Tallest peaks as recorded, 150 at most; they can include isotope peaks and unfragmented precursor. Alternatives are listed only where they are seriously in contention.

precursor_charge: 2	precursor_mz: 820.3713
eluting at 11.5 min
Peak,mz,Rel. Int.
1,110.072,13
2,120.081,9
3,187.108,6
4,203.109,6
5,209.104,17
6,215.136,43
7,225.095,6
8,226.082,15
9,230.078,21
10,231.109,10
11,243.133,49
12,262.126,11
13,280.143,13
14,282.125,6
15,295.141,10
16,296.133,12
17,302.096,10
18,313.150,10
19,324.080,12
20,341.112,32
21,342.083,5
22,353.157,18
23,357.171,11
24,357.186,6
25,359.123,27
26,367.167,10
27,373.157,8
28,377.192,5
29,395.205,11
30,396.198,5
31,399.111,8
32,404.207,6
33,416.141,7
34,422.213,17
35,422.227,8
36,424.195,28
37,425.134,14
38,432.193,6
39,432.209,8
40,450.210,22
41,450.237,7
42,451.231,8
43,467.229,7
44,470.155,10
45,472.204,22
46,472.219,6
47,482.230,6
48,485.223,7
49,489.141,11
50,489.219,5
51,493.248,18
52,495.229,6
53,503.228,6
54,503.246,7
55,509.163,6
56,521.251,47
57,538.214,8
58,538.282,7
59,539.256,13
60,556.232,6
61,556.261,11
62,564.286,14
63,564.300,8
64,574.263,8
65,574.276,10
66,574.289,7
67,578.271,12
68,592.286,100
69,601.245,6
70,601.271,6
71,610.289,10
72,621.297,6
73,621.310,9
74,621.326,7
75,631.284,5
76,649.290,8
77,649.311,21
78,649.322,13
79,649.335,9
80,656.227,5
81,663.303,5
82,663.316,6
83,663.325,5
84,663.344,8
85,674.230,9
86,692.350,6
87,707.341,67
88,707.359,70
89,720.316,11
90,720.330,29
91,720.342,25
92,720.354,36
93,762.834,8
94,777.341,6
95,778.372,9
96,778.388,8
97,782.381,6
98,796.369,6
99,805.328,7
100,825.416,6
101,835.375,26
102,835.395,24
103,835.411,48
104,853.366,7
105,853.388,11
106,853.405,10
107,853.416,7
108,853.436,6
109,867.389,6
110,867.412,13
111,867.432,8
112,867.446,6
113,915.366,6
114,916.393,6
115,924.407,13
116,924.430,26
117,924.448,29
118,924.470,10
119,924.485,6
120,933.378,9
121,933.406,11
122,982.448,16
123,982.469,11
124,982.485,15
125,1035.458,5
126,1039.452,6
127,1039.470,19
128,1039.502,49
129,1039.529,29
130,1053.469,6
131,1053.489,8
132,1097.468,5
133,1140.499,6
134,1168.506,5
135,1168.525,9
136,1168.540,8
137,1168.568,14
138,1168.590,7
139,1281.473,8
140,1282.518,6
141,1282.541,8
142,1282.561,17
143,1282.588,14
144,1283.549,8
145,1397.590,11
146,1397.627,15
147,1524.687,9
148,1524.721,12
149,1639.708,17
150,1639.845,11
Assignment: IENDEGFGAPAGSHAAP - high
Modifications: none | Theoretical neutral mass: 1638.7274 Da | Intensity explained: 34% | Precursor neutral mass: 1638.728 Da | Order taken from the database: I1-E2, H14-A15
Assigned peaks:
110.072: Imm-H
120.081: Imm-F
187.108: y2
215.136: a2
243.133: b2
296.133: int(SHA)
302.096: int(DEG)
313.150: int(PAGS)
353.157: int(AGSH)
357.171: b3
377.192: y4-18
395.205: y4
416.141: int(NDEG)
450.210: int(PAGSH)
472.204: b4
482.230: y5
521.251: y6-18
539.256: y6
592.286: y7-18
601.245: b5
610.289: y7
707.341: y8
762.834: b16(2+)
777.341: a7
778.388: y9
805.328: b7
835.411: y10
915.366: b9-18
933.406: b9
982.469: y11
1039.502: y12
1140.499: b12-18
1168.540: y13
1397.590: y15
1524.687: b16

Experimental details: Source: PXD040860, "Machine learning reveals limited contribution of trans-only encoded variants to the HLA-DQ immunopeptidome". In terms of species, the sample is from Homo sapiens. Recorded for this sample: run type: fraction series; strain: IHW09090; material: HLA-homozygous B lymphoblastoid cells; medium: RPMI with 15% fetal bovine serum and sodium pyruvate; extract: HLA-DQ-bound peptides (SPVL3 antibody affinity eluate); fraction: RP-HPLC fraction 18. The peptides were measured without protease digestion. Note that the instrument was TripleTOF 5600.